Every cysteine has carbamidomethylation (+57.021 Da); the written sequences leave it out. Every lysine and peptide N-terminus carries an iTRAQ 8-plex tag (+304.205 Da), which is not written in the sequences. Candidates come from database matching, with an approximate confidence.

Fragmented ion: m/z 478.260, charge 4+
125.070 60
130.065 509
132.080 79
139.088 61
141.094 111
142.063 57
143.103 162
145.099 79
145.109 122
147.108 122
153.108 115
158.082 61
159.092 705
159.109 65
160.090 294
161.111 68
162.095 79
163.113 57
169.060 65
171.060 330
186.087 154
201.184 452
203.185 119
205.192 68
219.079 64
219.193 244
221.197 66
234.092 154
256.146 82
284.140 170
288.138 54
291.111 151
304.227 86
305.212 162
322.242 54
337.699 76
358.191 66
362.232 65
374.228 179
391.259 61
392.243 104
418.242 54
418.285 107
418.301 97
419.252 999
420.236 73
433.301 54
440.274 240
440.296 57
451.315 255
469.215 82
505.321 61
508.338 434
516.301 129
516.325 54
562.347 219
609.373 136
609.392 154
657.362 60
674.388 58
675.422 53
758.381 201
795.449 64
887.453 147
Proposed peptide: NPWGQVEWTGK
Chance of being right: 0.99
Elemental formula: C74[13C]14H132N22[15N]2O23
Monoisotopic mass: 1909.0308 Da
Matched intensity: 34%
Bonds covered: 7 of 10
Observed mass: 1909.011 Da
Order not fixed by the main ion series: W3-Q5, V6-E7
Peak labels: {"159.092": "imm(W)", "305.212": "intact tag", "391.259": "a1", "419.252": "b1", "433.301": "y1-H2O", "451.315": "y1", "469.215": "int(PWGQ)", "508.338": "y2", "516.301": "b2", "609.392": "y3", "674.388": "a3", "795.449": "y4", "887.453": "b5"}

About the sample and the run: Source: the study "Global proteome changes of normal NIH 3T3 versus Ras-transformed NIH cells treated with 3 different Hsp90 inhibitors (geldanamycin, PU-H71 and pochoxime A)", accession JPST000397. Sample: Mus musculus. Sample conditions: material: cultured fibroblast cells; time: 24 h treatment; medium: DMEM with 10% fetal bovine serum; mixed in run: normal NIH-3T3 and Ras-transformed NIH-3T3 cells treated with vehicle (DMSO), geldanamycin, PU-H71 or pochoxime A. Digestion: trypsin. Acquisition was done on TripleTOF 5600.